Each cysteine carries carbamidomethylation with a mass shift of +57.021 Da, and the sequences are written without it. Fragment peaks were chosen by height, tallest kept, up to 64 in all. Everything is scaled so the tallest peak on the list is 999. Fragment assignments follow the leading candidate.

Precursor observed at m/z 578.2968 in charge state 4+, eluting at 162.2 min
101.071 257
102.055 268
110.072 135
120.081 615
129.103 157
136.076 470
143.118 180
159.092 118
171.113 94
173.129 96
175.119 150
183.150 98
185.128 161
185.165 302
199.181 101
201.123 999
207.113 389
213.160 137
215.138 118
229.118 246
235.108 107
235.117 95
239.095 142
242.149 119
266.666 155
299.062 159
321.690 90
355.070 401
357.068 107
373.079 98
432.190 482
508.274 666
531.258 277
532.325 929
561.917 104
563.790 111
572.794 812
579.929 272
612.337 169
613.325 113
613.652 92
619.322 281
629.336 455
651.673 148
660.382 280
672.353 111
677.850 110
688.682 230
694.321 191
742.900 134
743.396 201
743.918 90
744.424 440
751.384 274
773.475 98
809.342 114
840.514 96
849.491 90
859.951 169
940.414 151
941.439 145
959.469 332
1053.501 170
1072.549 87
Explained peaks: 175.119 is y1 +R, 508.274 is y12 2+, 572.794 is y13 2+ +E, 629.336 is y14 2+ +L, 742.900 is y17 2+ +GGL, 859.951 is y19 2+ +SF, 619.322 is y20 3+ +H, 651.673 is y21 3+ +P, 229.118 is b2 +DL, 940.414 is b9, 1053.501 is b10 +L, 563.790 is y13-H2O 2+, 201.123 is a2, 102.055 is imm(E), 110.072 is imm(H), 120.081 is imm(F), 743.396 is y17 2+ iso1
Top candidate: DLEPHSFGGLLEGIRGASGGAGGR [0.90]
Formula: C98H156N32O33
Intensity explained: 38%
Bond coverage: 10 of 23
Protein: TSC22 domain family protein 4 (TSC22D4, Q9Y3Q8)
Residues: 99-122
Taxon: Homo sapiens

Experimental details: Material from Homo sapiens was analysed. Experimental condition: material: breast tumour tissue (FFPE) spiked with super-SILAC mix. Enzyme: trypsin. Ion dissociation was performed by HCD.